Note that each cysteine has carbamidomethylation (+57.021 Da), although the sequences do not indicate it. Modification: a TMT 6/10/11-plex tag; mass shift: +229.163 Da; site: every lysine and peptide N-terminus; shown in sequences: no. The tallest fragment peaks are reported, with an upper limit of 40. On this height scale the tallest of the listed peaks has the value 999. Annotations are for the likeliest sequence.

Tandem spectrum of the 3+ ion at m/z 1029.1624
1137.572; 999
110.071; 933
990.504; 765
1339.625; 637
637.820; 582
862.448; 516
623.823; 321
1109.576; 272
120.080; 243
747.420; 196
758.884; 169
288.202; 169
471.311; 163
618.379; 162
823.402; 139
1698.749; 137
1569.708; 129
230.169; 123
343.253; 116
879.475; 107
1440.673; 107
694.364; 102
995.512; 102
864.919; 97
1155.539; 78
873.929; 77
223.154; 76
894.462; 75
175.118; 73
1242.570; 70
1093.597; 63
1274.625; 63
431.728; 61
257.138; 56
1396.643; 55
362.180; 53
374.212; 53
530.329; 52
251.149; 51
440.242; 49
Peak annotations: 1137.572 b7, 110.071 H immonium, 990.504 b6, 1339.625 y11, 637.820 b8^2, 862.448 b5, 1109.576 a7, 120.080 F immonium, 747.420 b4, 758.884 b10^2, 288.202 y2, 471.311 b2, 618.379 b3, 823.402 b11^2, 1698.749 y14, 1569.708 y13, 230.169 intact tag, 343.253 b1, 1440.673 y12, 694.364 b9^2, 995.512 y8, 864.919 b12-18^2, 1155.539 y9, 873.929 b12^2, 223.154 internal HI-28, 894.462 y7, 175.118 y1, 1242.570 y10, 1274.625 b8, 530.329 y4, 251.149 internal HI
Peptide call: LQFEDQFHIEETPSCTSNYLELR (prob. 99%)
Elemental formula: C133[13C]4H206N33[15N]O45S; Monoisotopic mass: 3084.4702 Da; Bond coverage: 19 of 22; Measured neutral mass: 3084.465 Da; Order not fixed by the main ion series: S17-Y19, L20-E21

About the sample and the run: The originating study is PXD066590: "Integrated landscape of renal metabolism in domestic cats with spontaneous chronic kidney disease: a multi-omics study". organism=Felis catus. Recorded for this sample: material: kidney cortex. Digest: trypsin. What were the spectra measured on? Orbitrap Fusion Lumos.